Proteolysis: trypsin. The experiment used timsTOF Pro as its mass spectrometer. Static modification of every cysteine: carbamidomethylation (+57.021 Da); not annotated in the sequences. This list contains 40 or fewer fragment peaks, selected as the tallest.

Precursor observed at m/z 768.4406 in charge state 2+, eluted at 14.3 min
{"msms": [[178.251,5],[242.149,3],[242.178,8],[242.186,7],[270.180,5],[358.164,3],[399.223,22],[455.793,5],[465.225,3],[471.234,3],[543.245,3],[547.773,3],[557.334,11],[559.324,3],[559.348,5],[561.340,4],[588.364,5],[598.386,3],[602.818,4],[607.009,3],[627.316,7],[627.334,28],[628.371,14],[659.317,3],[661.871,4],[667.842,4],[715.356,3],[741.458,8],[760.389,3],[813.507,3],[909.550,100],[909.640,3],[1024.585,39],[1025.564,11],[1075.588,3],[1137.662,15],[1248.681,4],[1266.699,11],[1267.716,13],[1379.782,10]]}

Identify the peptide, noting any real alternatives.
RLEDLRLQHSLR (95%)

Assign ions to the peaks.
y(7) (909.550) | b(8) (1024.585) | b(5) (627.334) | y(9) (1137.662) | y(10) (1266.699) | y(11) (1379.782) | b(10) (1248.681) | int. LQ (242.149) | int. LED (358.164)

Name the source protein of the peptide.
Outer dynein arm-docking complex subunit 3 (ODAD3, Q8BSN3), residues 173 to 184.